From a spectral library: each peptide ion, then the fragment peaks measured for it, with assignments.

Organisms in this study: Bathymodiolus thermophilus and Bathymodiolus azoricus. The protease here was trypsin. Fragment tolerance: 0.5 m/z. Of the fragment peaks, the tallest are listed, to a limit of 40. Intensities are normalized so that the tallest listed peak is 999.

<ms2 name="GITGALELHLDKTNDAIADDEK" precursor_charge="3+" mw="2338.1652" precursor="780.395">
<mass_to_charge>577.24 675.35 690.27 711.46 718.22 723.97 724.98 740.45 748.13 759.62 761.34 762.43 763.50 769.01 771.16 772.05 793.19 849.53 850.57 911.56 912.58 914.15 963.24 964.50 970.65 971.59 975.20 990.32 1006.16 1007.05 1023.65 1032.44 1033.28 1034.70 1035.61 1076.56 1077.55 1085.25 1086.15 1240.59</mass_to_charge>
<RelativeIntensity>96 105 224 93 163 999 102 90 86 86 175 253 142 204 360 188 123 246 100 273 96 259 130 120 400 163 107 131 216 97 100 330 235 579 200 213 140 779 458 114</RelativeIntensity>
<ann>"y5" "b13^2+" "y6" "" "" "" "" "" "" "" "y7" "" "" "" "" "" "y14^2+" "y15^2+" "" "" "" "y16^2+" "" "" "y17^2+" "" "b19^2+" "y9" "y18^2+" "" "b20-18^2+" "b20^2+" "" "y19^2+" "" "" "" "y20^2+" "" ""</ann>
</ms2>
Match confidence: 99%